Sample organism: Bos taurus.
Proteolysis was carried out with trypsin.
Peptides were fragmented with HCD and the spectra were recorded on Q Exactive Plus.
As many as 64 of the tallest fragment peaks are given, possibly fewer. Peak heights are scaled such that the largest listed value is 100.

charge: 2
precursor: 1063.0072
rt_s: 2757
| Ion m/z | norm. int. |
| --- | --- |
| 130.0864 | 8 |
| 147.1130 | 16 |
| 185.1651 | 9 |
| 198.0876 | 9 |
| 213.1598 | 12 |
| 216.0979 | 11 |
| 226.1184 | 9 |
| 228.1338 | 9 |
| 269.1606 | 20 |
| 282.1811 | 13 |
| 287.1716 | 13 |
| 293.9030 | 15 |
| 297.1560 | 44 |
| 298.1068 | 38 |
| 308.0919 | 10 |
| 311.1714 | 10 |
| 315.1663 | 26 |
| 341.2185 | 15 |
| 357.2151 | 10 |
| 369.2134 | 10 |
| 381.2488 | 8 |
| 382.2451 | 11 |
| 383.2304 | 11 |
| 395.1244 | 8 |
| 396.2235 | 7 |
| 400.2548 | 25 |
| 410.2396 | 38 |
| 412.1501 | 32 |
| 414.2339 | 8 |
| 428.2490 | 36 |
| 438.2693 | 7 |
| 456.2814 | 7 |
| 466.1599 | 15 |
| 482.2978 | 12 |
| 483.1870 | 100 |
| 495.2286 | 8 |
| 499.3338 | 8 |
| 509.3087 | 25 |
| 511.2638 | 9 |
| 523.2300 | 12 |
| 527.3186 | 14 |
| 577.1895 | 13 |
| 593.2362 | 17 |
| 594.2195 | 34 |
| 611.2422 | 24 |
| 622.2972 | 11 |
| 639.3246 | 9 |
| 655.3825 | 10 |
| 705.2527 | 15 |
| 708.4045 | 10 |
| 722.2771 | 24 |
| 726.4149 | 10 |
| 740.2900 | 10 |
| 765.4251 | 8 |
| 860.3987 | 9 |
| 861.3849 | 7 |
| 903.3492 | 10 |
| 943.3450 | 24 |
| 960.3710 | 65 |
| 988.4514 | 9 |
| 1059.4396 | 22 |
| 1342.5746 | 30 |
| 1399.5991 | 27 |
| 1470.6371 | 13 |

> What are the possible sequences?
AGSVLVQAGPWVGYEQANC[Trioxidation]K, probability 0.90

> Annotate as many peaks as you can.
483.1870 = y4 | 960.3710 = y8 | 297.1560 = b4-18 | 298.1068 = y2 | 410.2396 = b5-18 | 428.2490 = b5 | 594.2195 = y5-17 | 412.1501 = y3 | 1342.5746 = y11 | 1399.5991 = y12 | 315.1663 = b4 | 400.2548 = a5 | 509.3087 = b6-18 | 722.2771 = y6-18 | 943.3450 = y8-17 | 611.2422 = y5 | 1059.4396 = y9 | 147.1130 = y1 | 466.1599 = y4-17 | 341.2185 = int. LVQ | 527.3186 = b6 | 1470.6371 = y13 | 287.1716 = a4 | 213.1598 = int. VL | 216.0979 = b3 | 726.4149 = b8 | 740.2900 = y6 | 903.3492 = y7 | 655.3825 = b7 | 708.4045 = b8-18 | 357.2151 = int. GSVL | 198.0876 = b3-18 | 226.1184 = int. AGP | 228.1338 = int. VQ | 185.1651 = int. VL-28 | 395.1244 = y3-17 | 130.0864 = y1-17 | 765.4251 = b9-18